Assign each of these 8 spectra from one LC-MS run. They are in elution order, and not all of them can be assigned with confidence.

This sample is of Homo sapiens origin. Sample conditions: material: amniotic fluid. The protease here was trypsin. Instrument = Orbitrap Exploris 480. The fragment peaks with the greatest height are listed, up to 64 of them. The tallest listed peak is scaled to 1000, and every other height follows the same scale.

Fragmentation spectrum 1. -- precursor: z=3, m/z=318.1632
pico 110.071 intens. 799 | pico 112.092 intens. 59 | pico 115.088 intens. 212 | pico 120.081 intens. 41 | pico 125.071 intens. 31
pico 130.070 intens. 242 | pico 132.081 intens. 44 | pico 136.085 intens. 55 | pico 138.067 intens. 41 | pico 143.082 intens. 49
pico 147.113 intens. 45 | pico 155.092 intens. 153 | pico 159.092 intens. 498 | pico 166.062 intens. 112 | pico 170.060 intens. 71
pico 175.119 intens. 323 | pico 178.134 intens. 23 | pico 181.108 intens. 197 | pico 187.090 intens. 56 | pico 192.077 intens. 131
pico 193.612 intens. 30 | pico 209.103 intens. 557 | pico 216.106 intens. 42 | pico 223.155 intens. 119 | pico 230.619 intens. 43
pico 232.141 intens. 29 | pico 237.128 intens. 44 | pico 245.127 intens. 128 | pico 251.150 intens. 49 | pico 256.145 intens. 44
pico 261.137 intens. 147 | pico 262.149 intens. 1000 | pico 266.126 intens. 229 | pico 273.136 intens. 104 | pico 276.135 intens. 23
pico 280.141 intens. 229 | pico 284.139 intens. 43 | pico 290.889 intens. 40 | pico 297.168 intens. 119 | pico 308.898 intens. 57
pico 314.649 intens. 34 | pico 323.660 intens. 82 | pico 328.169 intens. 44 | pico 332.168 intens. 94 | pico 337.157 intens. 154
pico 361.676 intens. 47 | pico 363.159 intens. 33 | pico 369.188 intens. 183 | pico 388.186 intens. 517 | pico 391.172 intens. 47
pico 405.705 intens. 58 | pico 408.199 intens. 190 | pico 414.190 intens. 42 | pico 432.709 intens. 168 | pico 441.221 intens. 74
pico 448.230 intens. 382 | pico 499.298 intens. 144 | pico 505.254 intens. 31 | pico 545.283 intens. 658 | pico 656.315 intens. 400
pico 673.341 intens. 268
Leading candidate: AAHQPWSR
Conf.: almost certain
Other contenders: n/a
Precursor mass error: +0.3 ppm; Source protein: Bone marrow proteoglycan (PRG2, P13727); Neutral mass: 951.468 Da; Order taken from the database: none
Explained peaks:
110.071 → immonium H
115.088 → a2
125.071 → b2-H2O
143.082 → b2
159.092 → immonium W
175.119 → y1
181.108 → internal AH-CO
209.103 → internal AH
216.106 → y3-NH3++
245.127 → y2-NH3
256.145 → internal PW-CO
262.149 → y2
266.126 → internal HQ
280.141 → b3
284.139 → internal PW
328.169 → y5-H2O++
391.172 → b4-NH3
405.705 → y6++
408.199 → b4
432.709 → y7-NH3++
441.221 → y7++
448.230 → y3
505.254 → b5
545.283 → y4
656.315 → y5-NH3
673.341 → y5

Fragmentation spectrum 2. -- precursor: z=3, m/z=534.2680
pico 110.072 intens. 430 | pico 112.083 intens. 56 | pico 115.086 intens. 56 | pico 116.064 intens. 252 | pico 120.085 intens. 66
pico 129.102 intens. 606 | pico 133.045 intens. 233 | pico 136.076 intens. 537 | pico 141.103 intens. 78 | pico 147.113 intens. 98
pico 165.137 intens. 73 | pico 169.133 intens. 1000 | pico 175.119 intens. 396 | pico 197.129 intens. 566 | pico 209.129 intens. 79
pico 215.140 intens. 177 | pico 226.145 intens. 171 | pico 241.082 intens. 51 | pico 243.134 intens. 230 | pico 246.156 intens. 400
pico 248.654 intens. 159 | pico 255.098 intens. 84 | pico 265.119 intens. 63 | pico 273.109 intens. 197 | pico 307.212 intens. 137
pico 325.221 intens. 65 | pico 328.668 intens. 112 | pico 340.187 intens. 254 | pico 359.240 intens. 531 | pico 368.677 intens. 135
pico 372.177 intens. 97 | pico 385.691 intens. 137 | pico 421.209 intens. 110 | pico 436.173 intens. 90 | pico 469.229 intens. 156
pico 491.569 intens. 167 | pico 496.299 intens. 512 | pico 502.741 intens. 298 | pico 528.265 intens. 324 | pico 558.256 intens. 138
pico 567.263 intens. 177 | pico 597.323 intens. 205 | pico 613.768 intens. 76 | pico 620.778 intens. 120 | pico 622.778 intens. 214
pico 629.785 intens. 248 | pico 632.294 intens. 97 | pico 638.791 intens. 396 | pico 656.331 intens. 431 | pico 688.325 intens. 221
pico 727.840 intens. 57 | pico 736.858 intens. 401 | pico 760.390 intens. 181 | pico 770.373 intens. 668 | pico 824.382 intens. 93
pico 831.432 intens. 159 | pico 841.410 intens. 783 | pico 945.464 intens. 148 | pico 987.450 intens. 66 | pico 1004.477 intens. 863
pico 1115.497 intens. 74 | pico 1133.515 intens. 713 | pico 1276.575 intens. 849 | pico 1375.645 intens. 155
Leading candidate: KPVE(+14.02)EYANC(+57.02)HLAR
Conf.: highly likely
Other contenders: n/a
Precursor mass error: -0.4 ppm; Source protein: Serotransferrin (TF, P02787); Neutral mass: 1599.782 Da; Order taken from the database: none
Explained peaks:
110.072 → immonium H
136.076 → immonium Y
169.133 → internal PV-CO
175.119 → y1
197.129 → internal PV
209.129 → b2-NH3
215.140 → internal VE(+14.02)-CO
243.134 → internal VE(+14.02)
246.156 → y2
248.654 → y4++
255.098 → internal E(+14.02)E-H2O
273.109 → internal E(+14.02)E
307.212 → b3-H2O
325.221 → b3
328.668 → y5++
340.187 → internal PVE(+14.02)
359.240 → y3
372.177 → internal VE(+14.02)E
385.691 → y6++
421.209 → y7++
436.173 → internal E(+14.02)EY
469.229 → internal PVE(+14.02)E
491.569 → y12+++
496.299 → y4
502.741 → y8++
528.265 → p-H2O+++
558.256 → y9-H2O++
567.263 → y9++
597.323 → b5
629.785 → y10-H2O++
632.294 → internal PVE(+14.02)EY
638.791 → y10++
656.331 → y5
688.325 → y11++
727.840 → y12-H2O++
736.858 → y12++
760.390 → b6
770.373 → y6
824.382 → y7-NH3
831.432 → b7
841.410 → y7
945.464 → b8
987.450 → y8-NH3
1004.477 → y8
1115.497 → y9-H2O
1133.515 → y9
1276.575 → y10
1375.645 → y11

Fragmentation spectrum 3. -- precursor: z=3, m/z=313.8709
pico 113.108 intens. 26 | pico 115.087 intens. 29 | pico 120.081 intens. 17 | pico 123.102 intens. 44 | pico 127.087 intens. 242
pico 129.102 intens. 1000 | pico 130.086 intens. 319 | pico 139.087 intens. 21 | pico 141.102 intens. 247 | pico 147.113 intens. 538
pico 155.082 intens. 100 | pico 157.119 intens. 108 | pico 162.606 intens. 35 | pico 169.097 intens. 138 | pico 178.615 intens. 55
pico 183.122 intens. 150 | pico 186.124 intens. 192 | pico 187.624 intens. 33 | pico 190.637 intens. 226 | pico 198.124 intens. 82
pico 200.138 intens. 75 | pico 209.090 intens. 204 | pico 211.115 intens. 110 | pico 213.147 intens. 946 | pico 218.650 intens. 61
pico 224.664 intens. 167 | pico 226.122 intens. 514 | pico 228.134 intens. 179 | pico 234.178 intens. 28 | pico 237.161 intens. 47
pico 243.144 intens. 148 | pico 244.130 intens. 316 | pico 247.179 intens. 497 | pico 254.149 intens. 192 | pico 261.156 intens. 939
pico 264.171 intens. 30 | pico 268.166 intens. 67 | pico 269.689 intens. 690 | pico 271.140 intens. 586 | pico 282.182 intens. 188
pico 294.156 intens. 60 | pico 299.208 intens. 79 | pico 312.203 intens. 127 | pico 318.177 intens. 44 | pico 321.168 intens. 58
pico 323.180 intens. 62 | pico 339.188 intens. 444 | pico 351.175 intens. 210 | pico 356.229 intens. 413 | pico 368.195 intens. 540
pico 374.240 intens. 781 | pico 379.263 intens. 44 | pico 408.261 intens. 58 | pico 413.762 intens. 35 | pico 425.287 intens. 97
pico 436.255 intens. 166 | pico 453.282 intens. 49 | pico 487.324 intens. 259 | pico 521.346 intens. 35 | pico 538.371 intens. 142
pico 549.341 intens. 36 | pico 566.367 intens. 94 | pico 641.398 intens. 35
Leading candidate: LK(+57.02)GPLLNK
Conf.: more likely than not
Other contenders: (+57.02)-LKGPLLNK, less likely
The peaks do not settle the modification site.
Source protein: Complement C3 (C3, P01024); Neutral mass: 938.591 Da
Explained peaks (first sequence):
129.102 → y1-H2O
130.086 → y1-NH3
141.102 → b2-H2O++
147.113 → y1
187.624 → y3++
243.144 → y2-H2O
244.130 → y2-NH3
261.156 → y2
268.166 → internal GPL
282.182 → b2-NH3
299.208 → b2
356.229 → b3
374.240 → y3
413.762 → y7++
425.287 → a4
436.255 → b4-NH3
453.282 → b4
487.324 → y4
538.371 → a5
549.341 → b5-NH3
566.367 → b5
641.398 → y6

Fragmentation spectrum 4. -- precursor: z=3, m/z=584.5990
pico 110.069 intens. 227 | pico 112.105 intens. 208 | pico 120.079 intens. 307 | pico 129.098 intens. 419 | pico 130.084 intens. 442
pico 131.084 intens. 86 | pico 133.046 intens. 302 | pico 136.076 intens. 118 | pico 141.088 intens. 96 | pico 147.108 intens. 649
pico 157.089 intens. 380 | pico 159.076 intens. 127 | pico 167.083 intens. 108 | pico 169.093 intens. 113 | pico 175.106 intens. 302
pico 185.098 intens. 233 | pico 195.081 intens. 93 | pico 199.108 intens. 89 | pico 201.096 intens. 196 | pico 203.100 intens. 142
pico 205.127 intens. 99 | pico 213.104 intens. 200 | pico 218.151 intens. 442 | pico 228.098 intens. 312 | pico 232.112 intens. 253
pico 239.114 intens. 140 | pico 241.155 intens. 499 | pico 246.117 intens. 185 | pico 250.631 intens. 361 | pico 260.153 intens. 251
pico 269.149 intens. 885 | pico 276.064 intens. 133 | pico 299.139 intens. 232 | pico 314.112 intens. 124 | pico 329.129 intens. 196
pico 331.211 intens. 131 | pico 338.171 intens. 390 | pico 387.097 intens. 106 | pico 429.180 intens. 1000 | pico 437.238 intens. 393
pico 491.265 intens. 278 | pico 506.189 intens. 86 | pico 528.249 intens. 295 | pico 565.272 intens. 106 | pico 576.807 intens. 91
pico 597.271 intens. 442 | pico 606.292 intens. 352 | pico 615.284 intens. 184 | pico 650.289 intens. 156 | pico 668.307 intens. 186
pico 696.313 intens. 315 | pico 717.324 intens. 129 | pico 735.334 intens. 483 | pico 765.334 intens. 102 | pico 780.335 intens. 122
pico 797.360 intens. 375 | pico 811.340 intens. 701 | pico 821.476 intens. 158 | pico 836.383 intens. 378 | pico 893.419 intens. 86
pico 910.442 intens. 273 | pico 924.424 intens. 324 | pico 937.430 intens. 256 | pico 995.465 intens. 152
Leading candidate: (+26.02)-IEC(+57.02)VSAETTEDC(+57.02)IAK
Conf.: highly likely
Other contenders: n/a
Precursor mass error: -0.1 ppm; Source protein: Serotransferrin (TF, P02787); Neutral mass: 1750.775 Da; Order taken from the database: I1-E2, A6-E7, C12-I13, A14-K15
Explained peaks:
218.151 → y2
241.155 → a2
269.149 → b2
429.180 → b3
491.265 → y4
528.249 → b4
597.271 → b5-H2O
606.292 → y5
615.284 → b5
668.307 → b6-H2O
717.324 → y6-H2O
735.334 → y6
836.383 → y7
937.430 → y8

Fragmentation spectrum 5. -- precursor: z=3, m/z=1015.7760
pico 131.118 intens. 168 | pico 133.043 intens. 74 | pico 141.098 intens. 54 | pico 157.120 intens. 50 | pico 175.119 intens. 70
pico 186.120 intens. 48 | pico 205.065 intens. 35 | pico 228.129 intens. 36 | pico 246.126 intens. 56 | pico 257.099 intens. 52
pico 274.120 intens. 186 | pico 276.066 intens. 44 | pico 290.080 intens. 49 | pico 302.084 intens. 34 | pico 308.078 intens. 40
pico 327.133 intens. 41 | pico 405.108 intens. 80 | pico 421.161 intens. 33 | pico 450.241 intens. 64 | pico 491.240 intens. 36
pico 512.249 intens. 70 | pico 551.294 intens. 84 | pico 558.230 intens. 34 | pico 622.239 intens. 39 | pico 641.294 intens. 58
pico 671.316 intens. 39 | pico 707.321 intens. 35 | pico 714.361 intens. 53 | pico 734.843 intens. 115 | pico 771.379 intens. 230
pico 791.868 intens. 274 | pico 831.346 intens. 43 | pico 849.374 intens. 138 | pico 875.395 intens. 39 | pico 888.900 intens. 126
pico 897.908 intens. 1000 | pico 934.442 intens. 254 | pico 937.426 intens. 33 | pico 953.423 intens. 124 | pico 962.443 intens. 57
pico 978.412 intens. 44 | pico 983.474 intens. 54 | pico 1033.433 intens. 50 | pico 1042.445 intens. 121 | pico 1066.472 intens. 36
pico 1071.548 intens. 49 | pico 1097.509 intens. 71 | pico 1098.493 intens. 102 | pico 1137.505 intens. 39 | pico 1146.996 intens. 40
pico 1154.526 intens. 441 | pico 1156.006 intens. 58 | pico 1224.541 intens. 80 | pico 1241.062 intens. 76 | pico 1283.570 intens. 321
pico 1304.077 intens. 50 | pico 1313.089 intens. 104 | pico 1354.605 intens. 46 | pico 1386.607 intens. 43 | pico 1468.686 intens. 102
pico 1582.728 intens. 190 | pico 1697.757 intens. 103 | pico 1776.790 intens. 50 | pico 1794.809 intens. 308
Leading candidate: LC(+57.02)M(+15.99)GSGLNLC(+57.02)EPNNK(+58.01)EGYYGYTGAFR
Conf.: more likely than not
Other contenders: n/a
Neutral mass: 3044.306 Da
Explained peaks:
133.043 → immonium C(cam)
175.119 → y1
205.065 → internal M(+15.99)G
246.126 → a2
274.120 → b2
290.080 → internal C(+57.02)E
327.133 → internal YY
421.161 → b3
512.249 → internal PNNK(+58.01)
551.294 → y5
641.294 → internal PNNK(+58.01)E
671.316 → b7-CH4SO
714.361 → y6
771.379 → y7
831.346 → b8-H2O
888.900 → y15-H2O++
897.908 → y15++
934.442 → y8
953.423 → y16-H2O++
962.443 → b9
1033.433 → y17-H2O++
1042.445 → y17++
1097.509 → y9
1137.505 → y10-NH3
1146.996 → y19-H2O++
1154.526 → y10
1156.006 → y19++
1241.062 → y21++
1283.570 → y11
1304.077 → y23-H2O++
1313.089 → y23++
1354.605 → y24-CH4SO++
1386.607 → y24++
1697.757 → y14
1776.790 → y15-H2O
1794.809 → y15

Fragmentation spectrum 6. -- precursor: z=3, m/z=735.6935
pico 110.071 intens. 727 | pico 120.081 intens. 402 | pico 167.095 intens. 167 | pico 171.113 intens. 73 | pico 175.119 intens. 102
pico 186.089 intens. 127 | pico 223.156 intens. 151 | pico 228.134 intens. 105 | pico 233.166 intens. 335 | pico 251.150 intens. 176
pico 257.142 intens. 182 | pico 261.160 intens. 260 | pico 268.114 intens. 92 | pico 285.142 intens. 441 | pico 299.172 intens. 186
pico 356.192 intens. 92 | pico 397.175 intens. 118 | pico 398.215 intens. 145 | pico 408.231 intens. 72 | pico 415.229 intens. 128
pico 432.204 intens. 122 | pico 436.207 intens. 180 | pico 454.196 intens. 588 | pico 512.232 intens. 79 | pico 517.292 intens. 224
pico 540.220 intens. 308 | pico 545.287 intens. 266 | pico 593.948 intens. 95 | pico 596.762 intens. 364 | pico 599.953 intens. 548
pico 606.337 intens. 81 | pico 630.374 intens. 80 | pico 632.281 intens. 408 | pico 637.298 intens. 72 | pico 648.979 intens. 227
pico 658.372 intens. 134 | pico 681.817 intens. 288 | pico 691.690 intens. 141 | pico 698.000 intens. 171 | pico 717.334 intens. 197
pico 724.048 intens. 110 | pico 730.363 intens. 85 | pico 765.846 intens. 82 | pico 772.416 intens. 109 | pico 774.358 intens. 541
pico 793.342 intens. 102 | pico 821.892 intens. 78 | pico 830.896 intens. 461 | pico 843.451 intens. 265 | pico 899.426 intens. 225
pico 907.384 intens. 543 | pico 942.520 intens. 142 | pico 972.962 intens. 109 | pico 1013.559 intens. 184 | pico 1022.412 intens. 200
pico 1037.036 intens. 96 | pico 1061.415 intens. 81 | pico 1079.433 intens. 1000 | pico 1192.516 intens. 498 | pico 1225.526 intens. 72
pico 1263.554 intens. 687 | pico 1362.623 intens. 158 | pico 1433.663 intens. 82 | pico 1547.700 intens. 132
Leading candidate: IFFHLNAVALGDGGH(+57.02)YTC(+57.02)R
Conf.: more likely than not
Other contenders: n/a
Neutral mass: 2204.059 Da
Explained peaks:
110.071 → immonium H
120.081 → immonium F
171.113 → internal AV
175.119 → y1
186.089 → internal NA
223.156 → internal HL-CO
228.134 → internal LN
233.166 → a2
251.150 → internal HL
261.160 → b2
299.172 → internal LNA
356.192 → internal NAVA
397.175 → y5++
408.231 → b3
432.204 → internal FFH
454.196 → y7++
517.292 → a4
540.220 → y9++
545.287 → b4
596.762 → y10++
599.953 → y16+++
630.374 → a5
632.281 → y11++
648.979 → y17+++
658.372 → b5
681.817 → y12++
698.000 → y18+++
717.334 → y13++
765.846 → y14-NH3++
772.416 → b6
774.358 → y14++
793.342 → y5
821.892 → y15-H2O++
830.896 → y15++
843.451 → b7
899.426 → y16++
907.384 → y7
942.520 → b8
972.962 → y17++
1013.559 → b9
1022.412 → y8
1061.415 → y9-H2O
1079.433 → y9
1192.516 → y10
1263.554 → y11
1362.623 → y12
1433.663 → y13
1547.700 → y14

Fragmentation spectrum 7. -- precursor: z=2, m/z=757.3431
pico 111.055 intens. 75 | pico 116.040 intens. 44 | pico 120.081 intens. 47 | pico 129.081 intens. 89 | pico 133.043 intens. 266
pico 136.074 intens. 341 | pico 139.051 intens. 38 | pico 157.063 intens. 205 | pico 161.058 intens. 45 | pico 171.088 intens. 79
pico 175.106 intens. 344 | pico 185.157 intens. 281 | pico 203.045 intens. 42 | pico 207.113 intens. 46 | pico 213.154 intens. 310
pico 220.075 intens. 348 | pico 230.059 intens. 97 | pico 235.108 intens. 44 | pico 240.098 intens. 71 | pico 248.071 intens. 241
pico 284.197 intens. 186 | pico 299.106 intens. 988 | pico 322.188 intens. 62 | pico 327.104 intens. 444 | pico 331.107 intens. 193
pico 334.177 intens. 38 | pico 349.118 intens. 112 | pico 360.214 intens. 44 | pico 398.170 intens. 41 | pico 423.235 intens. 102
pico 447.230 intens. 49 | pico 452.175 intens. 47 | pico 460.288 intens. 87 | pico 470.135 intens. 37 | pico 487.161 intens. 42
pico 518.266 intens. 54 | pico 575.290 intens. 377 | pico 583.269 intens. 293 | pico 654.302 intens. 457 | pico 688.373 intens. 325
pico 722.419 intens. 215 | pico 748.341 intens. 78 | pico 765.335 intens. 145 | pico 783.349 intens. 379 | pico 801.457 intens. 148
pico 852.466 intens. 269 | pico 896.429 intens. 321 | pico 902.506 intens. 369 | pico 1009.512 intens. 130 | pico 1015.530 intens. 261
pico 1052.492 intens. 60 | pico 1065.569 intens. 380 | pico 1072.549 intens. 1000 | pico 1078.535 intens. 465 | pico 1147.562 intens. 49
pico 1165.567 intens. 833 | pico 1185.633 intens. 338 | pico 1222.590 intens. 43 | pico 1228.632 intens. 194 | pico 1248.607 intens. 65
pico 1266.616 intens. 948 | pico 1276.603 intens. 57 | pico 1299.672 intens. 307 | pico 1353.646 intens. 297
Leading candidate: C(+57.02)STSS(-18.01)LLEAC(+57.02)TFR
Conf.: highly likely
Other contenders: n/a
Precursor mass error: +1.0 ppm; Source protein: Serotransferrin (TF, P02787); Neutral mass: 1512.672 Da; Order taken from the database: F12-R13
Explained peaks:
120.081 → immonium F
133.043 → a1
139.051 → internal SS(-18.01)-H2O
157.063 → internal SS(-18.01)
220.075 → a2
230.059 → b2-H2O
248.071 → b2
322.188 → y2
331.107 → b3-H2O
349.118 → b3
423.235 → y3
487.161 → b5-H2O
583.269 → y4
654.302 → y5
748.341 → p-H2O++
765.335 → y6-H2O
783.349 → y6
896.429 → y7
1009.512 → y8
1078.535 → y9
1147.562 → y10-H2O
1165.567 → y10
1248.607 → y11-H2O
1266.616 → y11
1353.646 → y12

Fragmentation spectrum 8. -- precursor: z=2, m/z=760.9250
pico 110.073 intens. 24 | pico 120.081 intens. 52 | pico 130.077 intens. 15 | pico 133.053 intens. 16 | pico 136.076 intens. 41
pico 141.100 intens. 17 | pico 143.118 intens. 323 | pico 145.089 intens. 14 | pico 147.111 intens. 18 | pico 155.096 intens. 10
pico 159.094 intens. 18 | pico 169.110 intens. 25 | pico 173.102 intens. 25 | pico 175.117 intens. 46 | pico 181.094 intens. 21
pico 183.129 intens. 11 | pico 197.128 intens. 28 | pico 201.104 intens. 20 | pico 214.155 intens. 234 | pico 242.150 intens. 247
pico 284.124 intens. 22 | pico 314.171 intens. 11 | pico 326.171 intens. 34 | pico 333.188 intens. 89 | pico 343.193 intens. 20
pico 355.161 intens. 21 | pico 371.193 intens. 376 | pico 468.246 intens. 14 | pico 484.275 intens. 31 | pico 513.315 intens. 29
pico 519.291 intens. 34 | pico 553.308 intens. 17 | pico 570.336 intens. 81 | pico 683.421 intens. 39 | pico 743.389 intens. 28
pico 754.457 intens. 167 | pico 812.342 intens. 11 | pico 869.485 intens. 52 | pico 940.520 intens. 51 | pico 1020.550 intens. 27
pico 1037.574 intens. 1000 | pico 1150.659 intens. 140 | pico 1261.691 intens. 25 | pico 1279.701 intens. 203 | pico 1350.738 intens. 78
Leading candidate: (+57.02)-LAELPADALGPLQR
Conf.: highly likely
Other contenders: n/a
Precursor mass error: -0.3 ppm; Source protein: Insulin-like growth factor-binding protein complex acid labile subunit (IGFALS, P35858); Neutral mass: 1519.835 Da; Order taken from the database: P11-Q13
Explained peaks:
143.118 → a1
175.117 → y1
214.155 → a2
242.150 → b2
284.124 → internal PAD
314.171 → internal AEL
355.161 → internal PADA
371.193 → b3
468.246 → internal PADAL
484.275 → b4
513.315 → y4
519.291 → y10++
553.308 → y5-NH3
570.336 → y5
683.421 → y6
754.457 → y7
869.485 → y8
940.520 → y9
1020.550 → y10-NH3
1037.574 → y10
1150.659 → y11
1261.691 → y12-H2O
1279.701 → y12
1350.738 → y13